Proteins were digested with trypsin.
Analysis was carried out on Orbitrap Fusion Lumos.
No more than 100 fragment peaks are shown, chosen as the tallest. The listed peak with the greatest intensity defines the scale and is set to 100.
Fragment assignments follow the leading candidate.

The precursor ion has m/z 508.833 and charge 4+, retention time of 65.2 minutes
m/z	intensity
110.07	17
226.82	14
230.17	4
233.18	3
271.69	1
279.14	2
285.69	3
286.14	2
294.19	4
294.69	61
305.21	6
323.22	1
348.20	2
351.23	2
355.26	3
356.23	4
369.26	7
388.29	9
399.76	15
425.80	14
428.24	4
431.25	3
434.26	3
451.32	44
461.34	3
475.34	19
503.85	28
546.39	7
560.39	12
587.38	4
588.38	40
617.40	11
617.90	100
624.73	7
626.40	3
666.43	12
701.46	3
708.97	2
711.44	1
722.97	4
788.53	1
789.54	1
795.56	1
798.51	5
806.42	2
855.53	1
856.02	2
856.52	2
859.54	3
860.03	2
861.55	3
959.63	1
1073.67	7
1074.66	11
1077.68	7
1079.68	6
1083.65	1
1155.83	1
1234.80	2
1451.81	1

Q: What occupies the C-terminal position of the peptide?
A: Lysine, symbol K.

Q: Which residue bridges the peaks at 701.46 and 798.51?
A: gap=97.05; residue=proline (P); residue mass=97.05

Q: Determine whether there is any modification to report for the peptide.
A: Yes: a TMTpro tag on the N-terminus, a TMTpro tag on K1 and a TMTpro tag on K10.

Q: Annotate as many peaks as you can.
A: y1 = 451.32; y2 = 588.38; y2 2+ = 294.69; y3 = 701.46; y3 2+ = 351.23; y4 = 798.51; y4 2+ = 399.76; y7 = 1083.65; b1 2+ = 369.26; b2 2+ = 425.80; b3 2+ = 475.34; b4 2+ = 503.85; b5 2+ = 560.39; b6 = 1234.80; b6 2+ = 617.90; b7 2+ = 666.43; b8 2+ = 722.97; internal GLD = 286.14; internal PIH = 348.20; immonium H = 110.07; whole tag = 305.21

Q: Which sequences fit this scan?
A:
* [TMTpro]-K[TMTpro]LVGLDPIHK[TMTpro] (0.99)

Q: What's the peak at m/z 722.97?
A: It is b8 2+ at m/z 722.97: the first 8 residues (KLVGLDPI), charge 2+.

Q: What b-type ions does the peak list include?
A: b1, b2, b3, b4, b5, b6, b7 and b8.

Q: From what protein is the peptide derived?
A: ATP-dependent zinc metalloprotease FtsH 1 (ftsH1, Q6MLS7), residues 435 to 444.